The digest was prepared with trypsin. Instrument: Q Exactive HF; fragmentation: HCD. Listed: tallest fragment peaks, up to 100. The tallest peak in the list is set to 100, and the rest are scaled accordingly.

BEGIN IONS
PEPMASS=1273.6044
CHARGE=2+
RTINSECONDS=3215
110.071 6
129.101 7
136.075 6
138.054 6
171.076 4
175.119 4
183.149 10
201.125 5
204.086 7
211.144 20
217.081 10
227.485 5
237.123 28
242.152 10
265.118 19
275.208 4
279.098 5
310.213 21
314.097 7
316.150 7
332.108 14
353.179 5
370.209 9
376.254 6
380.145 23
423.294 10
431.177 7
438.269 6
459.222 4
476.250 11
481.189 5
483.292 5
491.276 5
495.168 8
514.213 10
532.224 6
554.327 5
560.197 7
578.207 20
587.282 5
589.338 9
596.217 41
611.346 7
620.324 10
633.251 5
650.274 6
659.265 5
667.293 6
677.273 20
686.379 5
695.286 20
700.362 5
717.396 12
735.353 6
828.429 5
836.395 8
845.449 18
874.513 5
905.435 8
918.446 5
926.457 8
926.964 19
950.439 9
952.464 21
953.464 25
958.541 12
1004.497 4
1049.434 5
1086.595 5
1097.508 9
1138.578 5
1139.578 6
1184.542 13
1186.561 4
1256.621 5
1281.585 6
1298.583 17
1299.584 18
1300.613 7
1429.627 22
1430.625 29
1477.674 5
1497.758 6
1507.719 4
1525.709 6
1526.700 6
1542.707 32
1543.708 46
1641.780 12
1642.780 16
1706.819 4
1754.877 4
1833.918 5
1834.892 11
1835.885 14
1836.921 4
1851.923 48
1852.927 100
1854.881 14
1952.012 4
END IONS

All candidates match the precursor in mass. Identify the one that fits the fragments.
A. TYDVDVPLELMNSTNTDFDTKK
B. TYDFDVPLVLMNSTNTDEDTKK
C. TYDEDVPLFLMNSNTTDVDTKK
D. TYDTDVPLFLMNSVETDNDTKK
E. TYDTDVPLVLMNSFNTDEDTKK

Option E, TYDTDVPLVLMNSFNTDEDTKK. Matching b and y ions: 6 for A, 9 for B, 6 for C, 14 for D and 23 for E.

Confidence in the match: 99%
Identified fragments:
129.10: y1-H2O
136.08: immonium Y
237.12: a2
265.12: b2
275.21: y2
310.21: int(VPL)
314.10: int(DTD-H2O)
316.15: int(TDV)
332.11: int(DTD)
376.25: y3
380.15: b3
423.29: int(PLVL)
431.18: int(DTDV)
481.19: b4
491.28: y4
495.17: int(YDTD)
578.21: b5-H2O
596.22: b5
620.32: y5
667.29: a6
677.27: b6-H2O
695.29: b6
735.35: y6
836.40: y7
905.44: b8
926.46: y16²⁺
950.44: y8
1004.50: b9
1097.51: y9
1184.54: y10
1298.58: y11
1299.58: y11 isotope
1429.63: y12
1430.63: y12 isotope
1542.71: y13
1543.71: y13 isotope
1641.78: y14
1642.78: y14 isotope
1754.88: y15
1833.92: y16-H2O
1834.89: y16-NH3
1835.89: y16-NH3 isotope
1851.92: y16
1852.93: y16 isotope